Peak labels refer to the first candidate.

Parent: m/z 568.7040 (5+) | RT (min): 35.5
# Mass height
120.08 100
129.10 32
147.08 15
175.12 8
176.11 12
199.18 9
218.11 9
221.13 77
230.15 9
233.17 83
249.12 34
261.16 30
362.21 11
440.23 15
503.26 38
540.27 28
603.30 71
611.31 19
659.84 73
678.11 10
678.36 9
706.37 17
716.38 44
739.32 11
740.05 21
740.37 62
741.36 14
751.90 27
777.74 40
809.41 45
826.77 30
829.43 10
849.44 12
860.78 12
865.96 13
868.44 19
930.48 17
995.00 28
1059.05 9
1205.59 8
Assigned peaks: y1 +R at 175.12; y4 +PHM at 540.27; y5 +A at 611.31; y7 +KE at 868.44; y8^2+ +H at 503.26; y10 +AE at 1205.59; y10^2+ at 603.30; y11^2+ +I at 659.84; y11^3+ at 440.23; y12^2+ +L at 716.38; y13^2+ +A at 751.90; y14^2+ +D at 809.41; y15^2+ +I at 865.96; y16^2+ +E at 930.48; y17^2+ +E at 995.00; y18^2+ +K at 1059.05; y18^3+ at 706.37; y19^3+ +T at 740.05; y20^3+ +L at 777.74; y21^3+ +F at 826.77; b2 +IF at 261.16; b3 +T at 362.21; a2 at 233.17; int. FT-CO at 221.13; int. TK at 230.15; int. FT at 249.12; F immonium at 120.08
Suggested sequence: IFTFLTKEEIDALIAEHKEAPHMR
Assignment confidence: 0.99
PTMs: none
Theoretical neutral mass: 2838.4738 Da
Mass error: +3.4 ppm
Matched intensity: 81%
From protein: Tyrosine--tRNA ligase (tyrS, F0RE61)
Location: 273-296
Protein's organism: Cellulophaga lytica
Order not fixed by the main ion series: I1-F2, A15-E16, K18-E19, P21-M23

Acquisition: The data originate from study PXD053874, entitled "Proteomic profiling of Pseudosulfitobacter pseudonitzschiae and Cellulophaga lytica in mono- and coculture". The study covers Cellulophaga lytica and Pseudosulfitobacter pseudonitzschiae. Sample conditions: material: cells from agar colonies; medium: RMAR agar (1.2% agar). Proteins were proteolysed with trypsin. Data were collected with HCD fragmentation on Orbitrap Exploris 480.